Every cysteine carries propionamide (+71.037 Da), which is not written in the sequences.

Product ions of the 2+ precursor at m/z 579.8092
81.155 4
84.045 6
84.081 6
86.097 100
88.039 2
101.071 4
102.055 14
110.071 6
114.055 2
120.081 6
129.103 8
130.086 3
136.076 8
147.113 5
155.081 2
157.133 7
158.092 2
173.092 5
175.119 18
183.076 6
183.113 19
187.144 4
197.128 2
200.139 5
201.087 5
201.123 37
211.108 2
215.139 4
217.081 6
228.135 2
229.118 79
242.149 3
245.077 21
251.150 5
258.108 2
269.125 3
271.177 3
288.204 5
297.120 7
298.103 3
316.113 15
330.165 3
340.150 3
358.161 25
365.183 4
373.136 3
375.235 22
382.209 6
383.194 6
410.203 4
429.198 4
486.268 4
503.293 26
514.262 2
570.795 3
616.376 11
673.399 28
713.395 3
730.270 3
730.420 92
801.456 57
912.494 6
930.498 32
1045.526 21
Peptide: LDEAGGLQSLR (prob. 99%)
Modified residues: none
Elemental formula: C48H83N15O18
Theoretical neutral mass: 1157.6041 Da
Protein match: Aspartate dehydrogenase domain-containing protein (ASPDH, A0AAA9RUK0)
Location: 299-309
Taxon: Bos taurus
Observed mass: 1157.604 Da
Order not shown by the fragments: none
Peak identities:
- E-H2O immonium, 84.045
- L/I immonium, 86.097
- D immonium, 88.039
- Q immonium, 101.071
- E immonium, 102.055
- y1-NH3, 158.092
- int EA-CO, 173.092
- y1, 175.119
- int EA-H2O, 183.076
- int EA, 201.087
- a2, 201.123
- b2-H2O, 211.108
- int DE-CO, 217.081
- int GGL, 228.135
- b2, 229.118
- int LQ, 242.149
- int DE, 245.077
- int EAG, 258.108
- y2-NH3, 271.177
- y2, 288.204
- int DEA-H2O, 298.103
- int DEA, 316.113
- a3, 330.165
- b3-H2O, 340.150
- b3, 358.161
- int DEAG, 373.136
- y3, 375.235
- b4, 429.198
- y4-NH3, 486.268
- y4, 503.293
- y10-H2O^2, 514.262
- y5, 616.376
- y6, 673.399
- y7-NH3, 713.395
- y7, 730.420
- y8, 801.456
- y9-H2O, 912.494
- y9, 930.498
- y10, 1045.526

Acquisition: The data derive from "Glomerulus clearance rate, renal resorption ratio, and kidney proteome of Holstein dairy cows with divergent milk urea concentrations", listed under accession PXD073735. Biological source: Bos taurus. The digesting enzyme was trypsin. The peptides were measured on Q Exactive HF.